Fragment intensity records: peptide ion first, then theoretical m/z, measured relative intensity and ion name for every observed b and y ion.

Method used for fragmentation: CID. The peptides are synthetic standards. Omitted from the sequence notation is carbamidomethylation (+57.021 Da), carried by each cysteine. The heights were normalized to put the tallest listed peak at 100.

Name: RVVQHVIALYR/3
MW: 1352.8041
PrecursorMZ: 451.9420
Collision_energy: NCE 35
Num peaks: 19
175.1190 4 y1
242.1555 1 b4++
310.6850 97 b5++
318.1974 1 y5++
338.1823 5 y2
355.2452 2 b3
360.2192 63 b6++
367.7316 2 y6++
416.7612 18 b7++
436.2610 6 y7++
483.3038 34 b4
500.2903 2 y8++
508.8218 2 b9++
522.3035 40 y4
599.3588 10 y10++
620.3627 46 b5
635.3875 100 y5
719.4311 3 b6
734.4559 14 y6

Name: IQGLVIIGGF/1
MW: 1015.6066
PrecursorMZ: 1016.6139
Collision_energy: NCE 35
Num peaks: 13
299.1714 5 b3
393.2133 4 y4
412.2554 9 b4
506.2973 17 y5
511.3239 32 b5
605.3657 12 y6
624.4079 100 b6
718.4498 2 y7
737.4920 91 b7
775.4713 19 y8
794.5134 43 b8
851.5349 50 b9
903.5298 3 y9

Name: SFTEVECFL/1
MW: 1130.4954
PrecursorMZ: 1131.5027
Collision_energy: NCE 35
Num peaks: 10
439.2010 6 y3
465.1980 2 b4
564.2664 8 b5
568.2436 7 y4
667.3120 8 y5
693.3090 22 b6
796.3546 3 y6
853.3397 29 b7
897.4022 8 y7
1000.4081 100 b8

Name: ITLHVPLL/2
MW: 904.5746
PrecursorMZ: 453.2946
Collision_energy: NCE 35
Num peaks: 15
132.1019 10 y1
215.1390 7 b2
245.1860 6 y2
331.2052 7 b6++
342.2387 27 y3
387.7473 56 b7++
396.7525 5 y7++
441.3072 6 y4
465.2820 4 b4
564.3504 32 b5
578.3661 2 y5
661.4032 17 b6
691.4501 18 y6
774.4872 100 b7
792.4978 8 y7

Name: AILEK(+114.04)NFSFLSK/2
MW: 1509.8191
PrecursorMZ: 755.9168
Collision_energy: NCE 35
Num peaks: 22
234.1448 6 y2
298.2125 3 b3
347.2289 7 y3
427.2551 4 b4
494.2973 11 y4
542.7929 7 y8++
581.3293 19 y5
607.3142 14 y9++
663.8563 100 y10++
669.3930 9 b5
720.3983 4 y11++
728.3978 13 y6
783.4359 3 b6
842.4407 24 y7
930.5043 8 b7
1017.5364 5 b8
1084.5786 20 y8
1164.6047 7 b9
1213.6212 12 y9
1277.6888 12 b10
1326.7052 6 y10
1364.7208 5 b11

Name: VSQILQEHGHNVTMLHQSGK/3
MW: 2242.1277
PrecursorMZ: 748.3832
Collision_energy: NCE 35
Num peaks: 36
291.1663 3 y3
315.1663 6 b3
400.7078 3 y7++
419.2249 4 y4
428.2504 8 b4
468.2509 1 b8++
541.3344 6 b5
556.2838 15 y5
557.7873 4 y10++
565.2911 8 b10++
622.3126 24 b11++
626.3168 6 y11++
654.8275 15 y12++
669.3930 12 b6
671.8467 35 b12++
722.3706 13 b13++
723.3569 24 y13++
787.8908 27 b14++
798.4356 3 b7
800.4083 10 y7
844.4329 28 b15++
851.9075 31 y15++
901.4560 33 y8
908.4496 100 y16++
912.9623 9 b16++
935.4945 8 b8
964.9916 61 y17++
976.9916 11 b17++
992.5160 2 b9
1000.5244 8 y9
1020.5076 18 b18++
1029.0209 17 y18++
1049.0183 3 b19++
1072.5369 7 y19++
1114.5674 5 y10
1129.5748 4 b10

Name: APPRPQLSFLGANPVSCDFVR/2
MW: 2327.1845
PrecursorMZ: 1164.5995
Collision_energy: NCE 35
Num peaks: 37
421.2558 33 y3
422.2510 6 b4
519.3038 2 b5
536.2827 4 y4
647.3624 2 b6
696.3134 3 y5
723.8962 1 b14++
760.4464 3 b7
783.3454 7 y6
784.8799 1 y14++
847.4785 3 b8
882.4138 1 y7
896.9618 1 b17++
905.4512 2 y16++
953.9777 4 y17++
979.4666 26 y8
994.5469 6 b9
1032.0282 19 y18++
1077.5437 3 b20++
1080.5546 46 y19++
1093.5095 9 y9
1107.6310 12 b10
1129.0809 8 y20++
1221.5681 20 y11
1235.6896 7 b12
1334.6521 11 y12
1349.7324 37 b13
1446.7852 2 b14
1481.7206 10 y13
1545.8536 14 b15
1568.7526 14 y14
1632.8856 4 b16
1681.8367 6 y15
1792.9163 3 b17
1809.8953 3 y16
1906.9480 56 y17
1907.9432 100 b18

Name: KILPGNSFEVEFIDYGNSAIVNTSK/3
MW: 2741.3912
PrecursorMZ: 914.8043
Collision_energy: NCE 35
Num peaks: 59
274.6556 1 y5++
312.1974 2 b6++
331.1976 4 y6++
335.1925 4 y3
355.2704 14 b3
366.7162 2 y7++
410.2322 4 y8++
429.2476 4 b8++
449.2354 32 y4
452.3231 7 b4
467.2536 3 y9++
493.7689 3 b9++
495.7644 3 y10++
509.3446 6 b5
543.3031 7 b10++
548.3038 34 y5
577.2960 13 y11++
607.8244 21 b11++
623.3875 7 b6
661.3879 23 y6
681.3586 22 b12++
691.3515 11 y13++
710.4196 11 b7
732.4250 30 y7
737.9006 24 b13++
795.4141 24 b14++
819.4570 33 y8
829.4070 33 y15++
857.4880 14 b8
876.9458 70 b15++
878.9412 31 y16++
905.4565 87 b16++
933.5000 14 y9
943.4625 26 y17++
962.4780 27 b17++
986.5306 11 b9
990.5214 47 y10
1005.9940 23 b18++
1016.9968 11 y18++
1041.5126 33 b19++
1060.5128 10 y19++
1085.5990 27 b10
1098.0546 39 b20++
1117.5342 11 y20++
1146.0449 10 y21++
1147.5887 100 b21++
1153.5848 29 y11
1194.5713 31 y22++
1204.6102 36 b22++
1214.6416 29 b11
1251.1134 19 y23++
1255.1342 10 b23++
1268.6117 21 y12
1298.6501 20 b24++
1361.7100 8 b12
1381.6958 7 y13
1474.7941 3 b13
1528.7642 4 y14
1589.8210 6 b14

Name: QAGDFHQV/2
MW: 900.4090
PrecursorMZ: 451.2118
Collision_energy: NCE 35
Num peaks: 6
351.6639 40 y6++
372.1514 10 b4
383.2037 70 y3
392.6723 50 b7++
530.2722 100 y4
702.3206 40 y6

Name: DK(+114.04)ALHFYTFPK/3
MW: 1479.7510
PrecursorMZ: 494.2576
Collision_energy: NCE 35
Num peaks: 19
244.1656 13 y2
271.6503 2 b4++
340.1797 23 b5++
358.1721 9 b2
391.2340 4 y3
401.7103 15 y6++
413.7140 9 b6++
429.2092 4 b3
470.2398 55 y7++
526.7818 19 y8++
542.2933 6 b4
545.7695 4 b8++
562.3004 100 y9++
619.3036 9 b9++
655.3450 30 y5
679.3522 9 b5
683.3693 74 y10++
802.4134 28 y6
939.4723 2 y7

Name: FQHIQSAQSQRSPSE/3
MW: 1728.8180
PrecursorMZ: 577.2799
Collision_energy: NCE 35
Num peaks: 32
235.0925 5 y2
276.1343 3 b2
288.1428 3 y5++
327.6715 3 b5++
332.1452 24 y3
352.1721 3 y6++
371.1876 1 b6++
395.6881 26 y7++
406.7061 31 b7++
413.1932 5 b3
419.1772 23 y4
459.7174 36 y8++
470.7354 58 b8++
495.2360 15 y9++
514.2514 28 b9++
526.2772 9 b4
538.7520 20 y10++
602.7812 8 y11++
654.3358 20 b5
656.3312 61 b11++
659.3233 5 y12++
699.8473 100 b12++
703.3369 31 y6
727.8528 11 y13++
741.3679 8 b6
748.3737 18 b13++
790.3690 70 y7
791.8896 89 b14++
812.4050 27 b7
918.4276 18 y8
940.4636 15 b8
1027.4956 1 b9

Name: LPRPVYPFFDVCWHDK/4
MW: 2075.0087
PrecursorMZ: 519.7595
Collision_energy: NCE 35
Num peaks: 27
282.1868 2 b5++
363.7185 15 b6++
373.1580 1 y5++
399.1987 1 y3
412.2449 6 b7++
422.6922 9 y6++
450.8694 89 y10+++
464.2980 1 b4
480.2056 2 y7++
485.7791 4 b8++
505.2238 5 y11+++
553.7398 11 y8++
559.3133 2 b9++
563.3664 25 b5
570.5975 1 y13+++
585.2780 2 y4
616.8268 7 b10++
622.6312 4 y14+++
627.2740 13 y9++
643.9750 2 b15+++
654.9822 28 y15+++
666.3610 3 b11++
675.8004 100 y10++
726.4297 19 b6
745.3086 2 y5
746.3763 1 b12++
757.3321 2 y11++

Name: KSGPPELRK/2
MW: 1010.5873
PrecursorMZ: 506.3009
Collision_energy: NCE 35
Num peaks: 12
147.1128 4 y1
216.1343 24 b2
234.1343 31 b5++
398.7374 6 y7++
416.2980 2 y3
433.2481 20 b8++
442.2534 100 y8++
467.2613 4 b5
545.3406 2 y4
796.4676 4 y7
865.4890 35 b8
883.4996 48 y8